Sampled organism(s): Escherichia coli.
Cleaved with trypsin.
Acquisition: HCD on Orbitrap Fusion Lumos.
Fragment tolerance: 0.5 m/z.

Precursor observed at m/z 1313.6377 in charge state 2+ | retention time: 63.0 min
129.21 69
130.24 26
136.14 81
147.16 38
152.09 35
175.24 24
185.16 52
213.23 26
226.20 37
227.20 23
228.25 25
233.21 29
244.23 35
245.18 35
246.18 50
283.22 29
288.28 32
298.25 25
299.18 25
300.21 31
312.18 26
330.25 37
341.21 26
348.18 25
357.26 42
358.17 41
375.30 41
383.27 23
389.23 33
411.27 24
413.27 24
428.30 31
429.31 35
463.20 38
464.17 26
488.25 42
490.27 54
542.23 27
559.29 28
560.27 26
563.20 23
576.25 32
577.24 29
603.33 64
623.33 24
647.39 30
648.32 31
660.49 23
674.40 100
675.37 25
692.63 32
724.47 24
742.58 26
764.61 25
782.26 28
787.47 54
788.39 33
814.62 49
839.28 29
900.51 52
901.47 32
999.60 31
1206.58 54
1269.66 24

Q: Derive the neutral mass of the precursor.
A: (m/z − 1.00728) × 2 = 2625.261 Da.

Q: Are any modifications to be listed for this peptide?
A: Yes. To report: oxidation on M7 and oxidation on M11.

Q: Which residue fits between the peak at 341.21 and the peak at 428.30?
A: The distance between the peaks is 87.09, which fits the residue mass of serine (S), 87.03.

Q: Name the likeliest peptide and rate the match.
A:
* DKPSYGM(+15.99)ATDM(+15.99)QGNVVLLALDEVK: 0.99

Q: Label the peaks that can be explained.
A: 129.21 = y1-H2O, 136.14 = immonium Y, 147.16 = y1, 226.20 = b2-H2O, 228.25 = y2-H2O, 244.23 = b2, 246.18 = y2, 341.21 = b3, 375.30 = y3, 411.27 = b4-NH3, 428.30 = b4, 490.27 = y4, 563.20 = a5, 603.33 = y5, 648.32 = b6, 674.40 = y6, 675.37 = y6 M+1, 787.47 = y7, 788.39 = y7 M+1, 900.51 = y8, 901.47 = y8 M+1, 999.60 = y9, 1269.66 = y12

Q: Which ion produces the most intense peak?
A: mz=674.40; ion=y6; description=the last 6 residues (ALDEVK), charge 1+

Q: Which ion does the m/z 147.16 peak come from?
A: The signal at m/z 147.16 is annotated y1: the last residue (K), charge 1+.